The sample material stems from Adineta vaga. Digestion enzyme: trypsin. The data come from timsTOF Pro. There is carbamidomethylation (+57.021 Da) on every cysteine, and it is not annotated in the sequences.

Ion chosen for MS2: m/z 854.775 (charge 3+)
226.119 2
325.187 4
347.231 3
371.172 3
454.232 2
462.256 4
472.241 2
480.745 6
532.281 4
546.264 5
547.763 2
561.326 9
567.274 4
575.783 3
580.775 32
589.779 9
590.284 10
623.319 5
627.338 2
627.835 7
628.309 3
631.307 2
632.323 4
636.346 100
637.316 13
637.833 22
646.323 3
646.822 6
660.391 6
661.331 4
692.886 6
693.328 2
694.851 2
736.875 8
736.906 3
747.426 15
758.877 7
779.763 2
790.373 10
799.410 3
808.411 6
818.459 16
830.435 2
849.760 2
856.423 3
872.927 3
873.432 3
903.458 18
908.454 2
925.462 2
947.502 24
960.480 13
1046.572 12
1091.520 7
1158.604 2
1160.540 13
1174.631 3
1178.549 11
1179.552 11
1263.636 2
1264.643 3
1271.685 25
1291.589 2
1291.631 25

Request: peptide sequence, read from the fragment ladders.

A precursor at m/z 854.775 with charge 3+ means a neutral mass of 2561.303 Da.

y series, C-terminal end first, starting from the mass of water plus a proton (19.018):
y? 347.231: +328.213 = residues left unassigned
y? 462.256: +115.025 = D
y? 561.326: +99.070 = V
y? 660.391: +99.065 = V
y? 747.426: +87.035 = S
y? 818.459: +71.033 = A
y? 947.502: +129.043 = E
y? 1046.572: +99.070 = V
y? 1174.631: +128.059 = Q
y? 1271.685: +97.054 = P
Last y -> MH+ (whole peptide): 1290.63 = residues left unassigned

With a proton (1.007) as the starting point, the b ladder from the N-terminus reads:
b? 661.331: +660.324 = residues left unassigned
b? 790.373: +129.042 = E
b? 903.458: +113.085 = L/I
b? 960.480: +57.022 = G
b? 1091.520: +131.040 = M
b? 1178.549: +87.029 = S
b? 1291.631: +113.082 = L/I

Combined: <660.324>ELGMSLPQVEASVVD<328.213>. These steps give only the mass of each gap. Any L could be I.

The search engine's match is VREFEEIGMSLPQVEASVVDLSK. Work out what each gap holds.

VREFE weighs 660.323, for the gap of 660.324.
LSK weighs 328.211, for the gap of 328.213.
The peptide's calculated mass is 2561.305 Da.

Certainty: 99%
Peak identities:
ion	m/z
y12++	636.346
b10-H2O++	580.775
y12	1271.685
b11	1291.631
y9	947.502
b7	903.458
y8	818.459
y7	747.426
b10-H2O	1160.540
b8	960.480
b11-H2O++	637.316
y10	1046.572
b10 isotope	1179.552
b10	1178.549
b10++ isotope	590.284
b6	790.373
y5	561.326
b10++	589.779
b9	1091.520
y12-NH3++	627.835
b13++	758.877
b8++	480.745
y6	660.391
y13++	692.886
b14++	808.411
b9++	546.264
b5	661.331
y4	462.256
internal PQV	325.187
y3	347.231
b11++	646.323
b15++ isotope	873.432
b14-H2O++	799.410
y11	1174.631
a11 isotope	1264.643
b15++	872.927
internal PQ	226.119
y16++	830.435
b12++	694.851
y12-H2O++	627.338
internal PQVE	454.232
a11	1263.636
b16++	908.454